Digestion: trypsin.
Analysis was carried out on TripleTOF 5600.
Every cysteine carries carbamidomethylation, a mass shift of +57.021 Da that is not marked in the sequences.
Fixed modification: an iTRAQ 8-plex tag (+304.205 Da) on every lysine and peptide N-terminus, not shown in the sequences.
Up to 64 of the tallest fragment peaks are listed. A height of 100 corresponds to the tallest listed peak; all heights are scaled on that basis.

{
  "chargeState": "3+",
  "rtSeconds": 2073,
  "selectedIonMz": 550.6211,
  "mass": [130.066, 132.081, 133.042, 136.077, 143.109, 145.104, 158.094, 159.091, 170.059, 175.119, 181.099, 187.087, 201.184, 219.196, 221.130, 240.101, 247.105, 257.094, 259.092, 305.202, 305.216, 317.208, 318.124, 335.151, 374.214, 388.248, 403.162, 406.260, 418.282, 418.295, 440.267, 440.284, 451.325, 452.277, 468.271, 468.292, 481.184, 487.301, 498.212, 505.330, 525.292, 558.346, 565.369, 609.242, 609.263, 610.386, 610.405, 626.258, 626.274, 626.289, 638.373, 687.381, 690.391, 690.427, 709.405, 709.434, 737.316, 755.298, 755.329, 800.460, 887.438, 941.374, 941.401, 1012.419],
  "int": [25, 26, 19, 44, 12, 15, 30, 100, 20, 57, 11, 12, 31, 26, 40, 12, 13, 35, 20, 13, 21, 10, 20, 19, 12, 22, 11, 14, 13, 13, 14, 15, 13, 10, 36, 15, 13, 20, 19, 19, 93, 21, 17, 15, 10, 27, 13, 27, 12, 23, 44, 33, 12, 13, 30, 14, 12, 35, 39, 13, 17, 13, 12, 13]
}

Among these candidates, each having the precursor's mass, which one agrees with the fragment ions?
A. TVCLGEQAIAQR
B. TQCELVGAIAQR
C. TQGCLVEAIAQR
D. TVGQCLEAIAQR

D, sequence TVGQCLEAIAQR. The matched b and y ions number 6 for A, 5 for B, 6 for C and 8 for D.

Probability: 0.90
Ions assigned: 133.04 -> imm(C(cam)), 158.09 -> y1-NH3, 175.12 -> y1, 305.22 -> intact tag, 374.21 -> y3, 406.26 -> b1, 487.30 -> y4, 505.33 -> b2, 558.35 -> y5, 687.38 -> y6, 800.46 -> y7